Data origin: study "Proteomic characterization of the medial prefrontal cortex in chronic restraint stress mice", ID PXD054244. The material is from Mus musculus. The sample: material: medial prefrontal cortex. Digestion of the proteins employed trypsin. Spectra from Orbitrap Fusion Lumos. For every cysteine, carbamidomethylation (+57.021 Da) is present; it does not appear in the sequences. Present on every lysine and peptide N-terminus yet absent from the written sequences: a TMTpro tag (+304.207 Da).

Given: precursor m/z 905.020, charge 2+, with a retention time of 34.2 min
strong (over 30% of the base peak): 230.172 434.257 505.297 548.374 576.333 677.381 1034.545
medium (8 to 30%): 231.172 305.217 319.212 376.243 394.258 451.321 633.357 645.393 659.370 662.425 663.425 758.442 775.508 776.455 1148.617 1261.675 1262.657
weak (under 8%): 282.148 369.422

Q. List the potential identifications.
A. EAATVEELNPK [almost certain, 99%]

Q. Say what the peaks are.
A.
tag ion	305.217
b1+	434.257
y1+	451.321
b2+	505.297
y2+	548.374
b3+	576.333
y3-NH3+	645.393
b4-H2O+	659.370
y3+	662.425
b4+	677.381
b5-H2O+	758.442
y4+	775.508
b5+	776.455
b7+	1034.545
b9+	1261.675